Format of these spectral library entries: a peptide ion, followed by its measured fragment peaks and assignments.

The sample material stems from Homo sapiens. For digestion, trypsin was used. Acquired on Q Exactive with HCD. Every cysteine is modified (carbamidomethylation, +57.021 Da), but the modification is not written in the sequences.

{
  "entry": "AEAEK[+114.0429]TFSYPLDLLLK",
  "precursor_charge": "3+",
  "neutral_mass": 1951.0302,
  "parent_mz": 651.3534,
  "moz": [1273.6528, 1086.5726, 972.5291, 920.4365, 919.9468, 839.9259, 839.4225, 835.4697, 811.5314, 783.3852, 774.8779, 774.3787, 722.3853, 718.8635, 714.4764, 637.3298, 628.8191, 601.3964, 580.3111, 552.3420, 486.7681, 451.2682, 439.2574, 408.1959, 406.2691, 406.1992, 403.1658, 373.2822, 326.1709, 296.1976, 274.1225, 272.1245, 265.1187, 260.1980, 257.0956, 252.1102, 251.1508, 246.1276, 243.1344, 223.1081, 218.8380, 215.1396, 201.1236, 201.0874, 191.0819, 189.1604, 183.1497, 183.1133, 175.1193, 173.0924, 159.0921, 158.0928, 157.1341, 155.0822, 147.1133, 136.0762, 133.0866, 133.0436, 131.1184, 130.0868, 129.1028, 120.0814, 110.0720, 102.0557],
  "rel": [93, 218, 213, 98, 97, 139, 81, 395, 391, 132, 105, 79, 613, 177, 102, 81, 84, 72, 82, 128, 98, 183, 165, 80, 263, 90, 260, 72, 185, 88, 752, 82, 73, 96, 237, 103, 75, 584, 309, 88, 182, 187, 77, 332, 77, 94, 147, 124, 297, 415, 265, 80, 158, 124, 190, 999, 101, 133, 742, 98, 145, 567, 418, 180],
  "annotation": ["", "", "", "", "", "", "", "", "y7", "", "", "", "", "", "y6", "", "", "y5", "", "internal-PLDLL", "", "", "internal-PLDL", "", "y7++", "", "", "y3", "internal-PLD", "", "", "b3", "", "y2", "", "", "", "", "", "", "", "", "", "b2", "", "", "", "", "", "a2", "", "", "", "", "y1", "Imm-Y", "", "", "", "y1-NH3", "y1-H2O", "Imm-F", "", "Imm-E"]
}
Confidence: almost certain, 99%

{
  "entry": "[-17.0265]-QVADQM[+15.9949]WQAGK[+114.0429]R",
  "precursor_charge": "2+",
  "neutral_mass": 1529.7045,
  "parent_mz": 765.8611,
  "moz": [1304.6632, 1240.6638, 1233.6252, 1169.6281, 1006.4901, 991.4898, 942.4966, 927.4922, 910.4496, 859.4560, 844.4543, 773.4192, 733.9211, 725.3513, 709.3860, 708.9000, 676.9001, 673.3761, 672.2677, 659.3752, 656.3488, 652.8366, 620.8358, 617.3192, 608.2670, 585.3186, 560.2953, 558.7718, 545.3177, 540.3506, 525.2328, 474.2799, 461.2187, 430.3044, 427.2674, 417.2579, 414.1988, 397.1721, 390.1814, 359.2658, 326.1819, 315.2393, 315.1294, 314.1827, 298.2132, 297.1558, 297.1202, 282.1451, 271.1406, 260.1974, 253.1298, 244.0930, 243.1455, 242.1864, 227.1758, 219.9764, 200.1395, 199.1808, 187.0719, 175.1194, 147.1132, 130.0867, 129.1028, 101.0718],
  "rel": [97, 112, 99, 78, 138, 667, 154, 508, 85, 540, 588, 292, 114, 78, 88, 78, 72, 405, 337, 143, 104, 292, 213, 393, 128, 231, 76, 124, 812, 131, 187, 571, 178, 313, 114, 113, 111, 251, 82, 191, 98, 93, 175, 248, 111, 75, 86, 96, 330, 975, 76, 223, 137, 192, 830, 190, 76, 999, 137, 380, 759, 330, 589, 77],
  "annotation": ["", "", "", "", "y7", "", "y7-CH4SO", "", "", "y6", "", "", "", "", "", "", "", "y5", "b6", "", "y5-NH3", "", "", "", "b6-CH4SO", "", "", "", "y4", "", "b5", "y3", "", "", "", "y2", "internal-VADQ", "b4", "", "", "", "", "internal-ADQ", "", "", "", "", "b3", "", "", "", "", "", "", "", "", "", "", "", "y1", "", "", "", "Imm-Q"]
}
Confidence: almost certain, 99%

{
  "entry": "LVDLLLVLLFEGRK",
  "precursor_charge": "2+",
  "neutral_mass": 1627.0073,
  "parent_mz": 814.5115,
  "moz": [1415.8683, 1300.8328, 1187.7548, 1074.6705, 1059.6595, 992.5656, 961.5856, 946.5734, 928.5626, 879.4833, 862.5169, 833.4890, 780.4160, 766.5126, 749.4323, 734.4260, 708.9362, 667.4413, 667.3326, 653.4272, 639.4449, 636.3477, 622.4196, 621.3377, 594.3794, 568.3724, 554.3564, 536.3462, 526.3608, 509.3348, 508.2543, 489.2790, 455.2878, 441.2720, 439.3290, 413.2772, 396.2499, 360.2361, 342.2029, 340.2604, 328.1872, 326.2443, 326.1466, 302.4151, 281.2229, 232.1414, 229.1186, 227.1758, 213.1601, 205.0646, 201.1241, 199.1805, 188.0380, 187.1448, 185.1653, 175.1192, 147.1136, 143.1184, 136.0762, 130.0870, 129.1028, 124.0400, 120.0813, 110.0719],
  "rel": [98, 48, 277, 627, 54, 52, 639, 81, 42, 61, 666, 97, 60, 87, 382, 100, 43, 199, 56, 94, 45, 336, 55, 68, 42, 82, 378, 52, 125, 86, 57, 124, 361, 420, 84, 253, 72, 209, 404, 126, 999, 106, 71, 46, 53, 44, 186, 201, 333, 63, 86, 90, 64, 45, 506, 63, 80, 44, 101, 54, 83, 71, 151, 80],
  "annotation": ["y12", "y11", "y10", "y9", "", "", "y8", "", "", "", "y7", "", "", "b7", "y6", "", "", "b6", "", "", "a6", "y5", "", "", "y10++", "", "b5", "b5-H2O", "a5", "", "", "y4", "internal-DLLL", "b4", "internal-LLLV", "a4", "", "y3", "internal-DLL", "internal-LLL", "b3", "internal-LLV", "", "", "", "", "internal-DL", "internal-LL", "b2", "", "internal-DL-CO", "internal-LL-CO", "", "", "a2", "", "y1", "", "", "y1-NH3", "y1-H2O", "", "Imm-F", ""]
}
Confidence: almost certain, 99%

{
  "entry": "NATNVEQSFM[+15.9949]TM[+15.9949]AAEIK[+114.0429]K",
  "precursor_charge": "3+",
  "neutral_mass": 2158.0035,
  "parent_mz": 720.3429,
  "moz": [1338.6692, 1168.5750, 1104.5724, 1021.5386, 957.5377, 920.4874, 856.4884, 789.8889, 773.4538, 702.4174, 631.3790, 502.3360, 500.2481, 485.2727, 483.2212, 474.2006, 455.2248, 444.2095, 401.1788, 389.2517, 384.1519, 383.1682, 371.2409, 357.1772, 343.1624, 327.1306, 315.1667, 297.1199, 287.1354, 271.1401, 270.1089, 269.1251, 258.1085, 252.0978, 249.0908, 240.0982, 231.0797, 219.2305, 219.2171, 216.0982, 214.1190, 214.0864, 207.1132, 201.1234, 199.1809, 198.0875, 186.1241, 186.0877, 175.1191, 173.0925, 169.0609, 158.0928, 147.1132, 141.0663, 136.0759, 130.0868, 129.1027, 129.0665, 120.0814, 115.0509, 113.0716, 110.0719, 102.0558, 101.0717],
  "rel": [74, 66, 88, 167, 107, 169, 81, 69, 437, 359, 293, 337, 184, 99, 69, 63, 82, 65, 95, 652, 77, 111, 82, 63, 64, 95, 154, 91, 158, 96, 125, 245, 90, 63, 113, 161, 126, 88, 81, 447, 199, 64, 103, 80, 68, 107, 200, 760, 67, 68, 94, 999, 361, 322, 102, 167, 197, 89, 444, 77, 111, 168, 100, 84],
  "annotation": ["y11-CH4SO", "y9", "y9-CH4SO", "y8", "y8-CH4SO", "y7", "y7-CH4SO", "", "y6", "y5", "y4", "y3", "b5", "internal-EIK[+114.0429]", "b5-NH3", "", "", "internal-TNVE", "b4", "y2", "b4-NH3", "b4-H2O", "y2-H2O", "internal-VEQ", "internal-NVE", "", "internal-TNV", "", "b3", "", "b3-NH3", "b3-H2O", "internal-EQ", "", "internal-M[+15.9949]T", "internal-EQ-H2O", "internal-M[+15.9949]T-H2O", "", "", "internal-TN", "internal-NV", "", "", "", "", "internal-TN-H2O", "internal-NV-CO", "b2", "", "internal-AT", "b2-NH3", "a2", "y1", "", "", "y1-NH3", "y1-H2O", "", "Imm-F", "", "", "", "Imm-E", "Imm-Q"]
}
Confidence: almost certain, 99%